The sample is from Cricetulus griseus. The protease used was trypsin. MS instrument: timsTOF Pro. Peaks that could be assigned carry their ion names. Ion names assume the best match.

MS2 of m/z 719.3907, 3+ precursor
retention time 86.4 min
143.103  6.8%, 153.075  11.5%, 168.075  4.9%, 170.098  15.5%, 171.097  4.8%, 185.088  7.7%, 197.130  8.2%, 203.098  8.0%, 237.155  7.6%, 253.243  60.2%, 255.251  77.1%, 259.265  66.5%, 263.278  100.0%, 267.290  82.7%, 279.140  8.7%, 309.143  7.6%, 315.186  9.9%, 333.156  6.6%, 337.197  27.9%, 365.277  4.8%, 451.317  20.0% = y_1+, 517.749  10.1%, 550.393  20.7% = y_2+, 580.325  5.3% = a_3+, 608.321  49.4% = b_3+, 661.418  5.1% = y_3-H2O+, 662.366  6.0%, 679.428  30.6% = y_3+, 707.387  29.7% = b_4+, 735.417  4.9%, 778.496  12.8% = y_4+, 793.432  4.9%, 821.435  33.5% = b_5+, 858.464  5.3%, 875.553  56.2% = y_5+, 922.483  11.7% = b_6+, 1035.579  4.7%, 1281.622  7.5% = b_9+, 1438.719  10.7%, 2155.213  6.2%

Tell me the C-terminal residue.
Lysine, symbol K.

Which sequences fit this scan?
- [+304.2071]-SSEVNTEETPVEVK[+304.2071] | 99%

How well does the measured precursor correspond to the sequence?
From the calculated m/z, 719.3908, an error of -0.1 ppm follows.

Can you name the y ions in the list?
y1, y2, y3, y4 and y5.

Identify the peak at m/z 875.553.
Ion y_5+ is the peak at m/z 875.553: the last 5 residues (PVEVK), charge 1+.

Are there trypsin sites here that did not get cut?
No.